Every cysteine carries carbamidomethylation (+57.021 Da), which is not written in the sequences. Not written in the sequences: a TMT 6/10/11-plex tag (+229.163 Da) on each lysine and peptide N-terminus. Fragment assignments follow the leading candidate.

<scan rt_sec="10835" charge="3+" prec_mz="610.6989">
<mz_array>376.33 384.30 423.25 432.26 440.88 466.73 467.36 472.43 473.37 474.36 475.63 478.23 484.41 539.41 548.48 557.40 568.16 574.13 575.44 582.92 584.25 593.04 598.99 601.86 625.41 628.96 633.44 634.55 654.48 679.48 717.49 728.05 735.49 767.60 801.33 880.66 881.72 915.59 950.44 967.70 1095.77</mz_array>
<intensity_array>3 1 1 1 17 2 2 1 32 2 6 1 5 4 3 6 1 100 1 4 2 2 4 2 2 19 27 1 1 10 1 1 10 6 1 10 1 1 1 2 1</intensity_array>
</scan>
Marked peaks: 376.33 y1; 440.88 b6²⁺; 473.37 y2; 474.36 y2+i; 484.41 b7²⁺; 539.41 b3-H2O; 679.48 b10²⁺; 767.60 b5; 880.66 b6; 881.72 b6+i; 967.70 b7
Ranking: {"TIIPLISQ(+0.98)CTPK": "long shot"}
Measured neutral mass: 1829.075 Da

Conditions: The sample was sourced from Homo sapiens. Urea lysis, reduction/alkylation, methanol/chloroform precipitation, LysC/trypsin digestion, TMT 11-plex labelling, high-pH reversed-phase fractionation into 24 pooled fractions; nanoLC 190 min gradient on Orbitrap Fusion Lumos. Recorded for this sample: run type: fraction series; strain: Jurkat; material: cells; health: T-cell acute lymphoblastic leukemia cell line; time: 4 hours; tmt channels: vehicle (DMSO) x3, ALV1 1 µM, ALV2 1 µM; fraction: 13. The peptides result from digestion with trypsin. Fragmentation: CID; instrument: Orbitrap Fusion Lumos. The fragment scans are low resolution (about ±0.5 m/z).